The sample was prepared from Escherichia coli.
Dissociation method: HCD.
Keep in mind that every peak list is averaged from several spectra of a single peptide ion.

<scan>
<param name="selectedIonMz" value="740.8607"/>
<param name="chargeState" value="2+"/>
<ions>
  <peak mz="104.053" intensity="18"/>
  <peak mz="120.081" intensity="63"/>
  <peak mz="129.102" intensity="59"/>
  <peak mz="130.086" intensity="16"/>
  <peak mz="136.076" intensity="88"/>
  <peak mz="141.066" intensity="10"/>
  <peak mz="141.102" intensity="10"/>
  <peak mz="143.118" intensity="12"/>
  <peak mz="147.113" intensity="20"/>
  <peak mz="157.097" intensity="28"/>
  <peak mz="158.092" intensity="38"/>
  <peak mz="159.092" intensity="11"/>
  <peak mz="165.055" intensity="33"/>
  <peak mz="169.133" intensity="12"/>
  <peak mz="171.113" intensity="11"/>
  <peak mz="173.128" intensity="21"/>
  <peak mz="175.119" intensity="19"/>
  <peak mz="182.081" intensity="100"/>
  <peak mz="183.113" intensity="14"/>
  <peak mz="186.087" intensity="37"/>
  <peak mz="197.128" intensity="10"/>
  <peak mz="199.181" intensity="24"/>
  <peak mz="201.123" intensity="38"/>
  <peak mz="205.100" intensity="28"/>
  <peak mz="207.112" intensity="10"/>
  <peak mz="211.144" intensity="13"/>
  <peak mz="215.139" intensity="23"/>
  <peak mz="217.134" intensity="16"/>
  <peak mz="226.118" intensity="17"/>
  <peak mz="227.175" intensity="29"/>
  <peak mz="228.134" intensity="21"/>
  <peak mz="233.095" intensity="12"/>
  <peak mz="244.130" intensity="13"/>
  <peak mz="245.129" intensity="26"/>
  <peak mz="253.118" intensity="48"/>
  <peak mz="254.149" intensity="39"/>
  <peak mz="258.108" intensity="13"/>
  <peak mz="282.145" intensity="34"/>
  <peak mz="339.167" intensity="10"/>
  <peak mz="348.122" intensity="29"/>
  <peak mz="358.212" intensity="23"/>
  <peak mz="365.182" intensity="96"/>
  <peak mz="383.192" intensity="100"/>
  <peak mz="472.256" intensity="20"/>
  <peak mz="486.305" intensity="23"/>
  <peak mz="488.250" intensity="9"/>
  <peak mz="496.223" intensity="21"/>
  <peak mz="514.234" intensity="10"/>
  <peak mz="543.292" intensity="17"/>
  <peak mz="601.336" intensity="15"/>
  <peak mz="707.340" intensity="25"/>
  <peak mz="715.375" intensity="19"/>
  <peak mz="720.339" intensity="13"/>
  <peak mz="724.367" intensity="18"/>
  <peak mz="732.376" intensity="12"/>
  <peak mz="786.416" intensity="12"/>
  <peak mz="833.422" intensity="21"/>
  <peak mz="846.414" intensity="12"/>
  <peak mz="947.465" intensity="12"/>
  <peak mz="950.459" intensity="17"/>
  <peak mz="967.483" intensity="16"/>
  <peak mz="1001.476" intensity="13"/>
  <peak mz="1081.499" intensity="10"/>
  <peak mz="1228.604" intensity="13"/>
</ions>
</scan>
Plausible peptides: {"Q[-17.0265]AVTMDKPFLNAY": "99%"}
Bond coverage: 7 of 12
From protein: Malate synthase A (aceB, P08997)
Position in protein: 299-311
Organism: Escherichia coli
Residues whose order the peaks leave open: Q1-V3, D6-K7, P8-F9, L10-N11
Peak identities:
immonium M	104.053
immonium F	120.081
immonium Y	136.076
internal-AV-CO	143.118
internal-NA-CO	158.092
internal-AV	171.113
internal-VT-CO	173.128
y1	182.081
internal-VT-H2O	183.113
internal-NA	186.087
internal-VT	201.123
internal-TM-CO	205.100
internal-PF-CO	217.134
internal-LN	228.134
internal-TM	233.095
internal-DK	244.130
internal-PF	245.129
y2	253.118
a3	254.149
b3	282.145
internal-TMD	348.122
internal-PFL	358.212
b4-H2O	365.182
b4	383.192
internal-PFLN	472.256
internal-KPFL	486.305
internal-DKPF	488.250
b5-H2O	496.223
b5	514.234
internal-PFLNA	543.292
y6-NH3	707.340
y6	724.367
y8-NH3	950.459
y8	967.483
b9	1001.476
y9-NH3	1081.499
b11	1228.604